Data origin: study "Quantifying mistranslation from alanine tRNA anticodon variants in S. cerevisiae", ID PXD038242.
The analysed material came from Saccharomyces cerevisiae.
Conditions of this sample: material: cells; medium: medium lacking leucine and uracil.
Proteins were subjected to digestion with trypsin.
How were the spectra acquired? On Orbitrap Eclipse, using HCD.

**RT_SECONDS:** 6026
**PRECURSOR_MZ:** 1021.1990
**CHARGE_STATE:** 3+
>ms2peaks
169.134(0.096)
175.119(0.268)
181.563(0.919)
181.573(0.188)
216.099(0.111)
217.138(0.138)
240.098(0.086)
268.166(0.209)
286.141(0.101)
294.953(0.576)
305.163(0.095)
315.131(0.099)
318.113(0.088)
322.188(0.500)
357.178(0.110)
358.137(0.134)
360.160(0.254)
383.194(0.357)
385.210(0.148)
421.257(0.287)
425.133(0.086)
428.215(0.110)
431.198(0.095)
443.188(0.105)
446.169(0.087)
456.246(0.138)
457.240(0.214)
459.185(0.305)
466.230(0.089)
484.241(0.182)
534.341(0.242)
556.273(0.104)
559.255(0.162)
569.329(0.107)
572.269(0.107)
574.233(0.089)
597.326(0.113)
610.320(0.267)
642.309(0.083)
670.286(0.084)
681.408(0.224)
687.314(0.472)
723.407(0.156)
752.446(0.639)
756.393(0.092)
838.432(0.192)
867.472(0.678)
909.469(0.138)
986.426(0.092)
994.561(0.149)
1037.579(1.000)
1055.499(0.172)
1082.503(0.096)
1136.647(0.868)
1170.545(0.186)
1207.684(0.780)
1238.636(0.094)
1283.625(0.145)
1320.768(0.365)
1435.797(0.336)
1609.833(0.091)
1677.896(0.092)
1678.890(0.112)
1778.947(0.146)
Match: LMDAQQPDSIAITNQDLAVK[Acetyl]DAFLVFR
Probability correct: 99%
Modified residues: acetylation on K20
Monoisotopic mass: 3060.5590 Da
Precursor error: +5.3 ppm
Backbone bonds with an ion: 20 of 26
From protein: ADP-ribosylation factor guanine nucleotide-exchange factor SEC7 (SEC7, P11075)
Residues: 479-505
Organism: Saccharomyces cerevisiae
Neutral mass: 3060.575 Da
Order not shown by the fragments: L1-D3, P7-S9, I10-A11, N14-Q15
Peak identities: y_1+ = 175.119 | internal TN = 216.099 | a_2+ = 217.138 | internal K[Acetyl]D = 286.141 | y_2-NH3+ = 305.163 | internal DAQ = 315.131 | internal MDA = 318.113 | y_2+ = 322.188 | internal QDL = 357.178 | internal NQD = 358.137 | b_3+ = 360.160 | internal VK[Acetyl]D = 385.210 | y_3+ = 421.257 | internal QDLA = 428.215 | b_4+ = 431.198 | internal DAQQ = 443.188 | internal MDAQ = 446.169 | internal AVK[Acetyl]D = 456.246 | internal ITNQ = 457.240 | internal TNQD = 459.185 | internal PDSIA = 484.241 | y_4+ = 534.341 | b_5+ = 559.255 | internal PDSIAI = 597.326 | b_6-NH3+ = 670.286 | y_5+ = 681.408 | b_6+ = 687.314 | y_6+ = 752.446 | y_7+ = 867.472 | b_9+ = 986.426 | y_8+ = 1037.579 | y_9+ = 1136.647 | b_11+ = 1170.545 | y_10+ = 1207.684 | b_12+ = 1283.625 | y_11+ = 1320.768 | y_12+ = 1435.797 | y_14+ = 1677.896 | y_14+ iso1 = 1678.890 | y_15+ = 1778.947